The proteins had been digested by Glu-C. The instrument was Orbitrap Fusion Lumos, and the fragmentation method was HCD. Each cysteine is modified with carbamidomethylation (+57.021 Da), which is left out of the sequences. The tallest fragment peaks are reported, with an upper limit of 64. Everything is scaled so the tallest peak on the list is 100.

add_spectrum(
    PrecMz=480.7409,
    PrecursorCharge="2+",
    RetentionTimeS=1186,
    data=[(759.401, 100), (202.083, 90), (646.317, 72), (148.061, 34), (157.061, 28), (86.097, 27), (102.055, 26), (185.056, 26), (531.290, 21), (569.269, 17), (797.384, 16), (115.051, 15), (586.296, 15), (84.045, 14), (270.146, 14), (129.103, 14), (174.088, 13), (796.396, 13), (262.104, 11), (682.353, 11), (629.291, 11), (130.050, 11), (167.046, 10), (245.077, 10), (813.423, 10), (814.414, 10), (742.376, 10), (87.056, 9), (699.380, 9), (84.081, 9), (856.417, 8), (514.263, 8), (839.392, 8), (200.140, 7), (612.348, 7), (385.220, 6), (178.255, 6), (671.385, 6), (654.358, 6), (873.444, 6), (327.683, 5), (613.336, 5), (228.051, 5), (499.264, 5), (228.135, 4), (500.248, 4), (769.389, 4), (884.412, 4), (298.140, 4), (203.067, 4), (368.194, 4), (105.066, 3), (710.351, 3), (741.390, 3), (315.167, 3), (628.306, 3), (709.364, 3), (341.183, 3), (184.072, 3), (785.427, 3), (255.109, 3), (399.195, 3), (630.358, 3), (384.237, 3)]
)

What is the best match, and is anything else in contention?
SNLDRLNE
Confidence: almost certain, 99%

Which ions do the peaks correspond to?
84.045: E-H2O immonium
86.097: L/I immonium
87.056: N immonium
102.055: E immonium
130.050: y1-H2O+
148.061: y1+
174.088: a2+
184.072: b2-H2O+
185.056: b2-NH3+
200.140: int NL-CO
202.083: b2+
228.135: int NL
245.077: y2-NH3+
262.104: y2+
298.140: b3-NH3+
315.167: b3+
384.237: int RLN
385.220: int LDR
499.264: int NLDR
514.263: y4-NH3+
531.290: y4+
569.269: b5-NH3+
586.296: b5+
628.306: y5-H2O+
629.291: y5-NH3+
646.317: y5+
671.385: a6+
682.353: b6-NH3+
699.380: b6+
741.390: y6-H2O+
742.376: y6-NH3+
759.401: y6+
785.427: a7+
796.396: b7-NH3+
813.423: b7+
856.417: y7-NH3+
873.444: y7+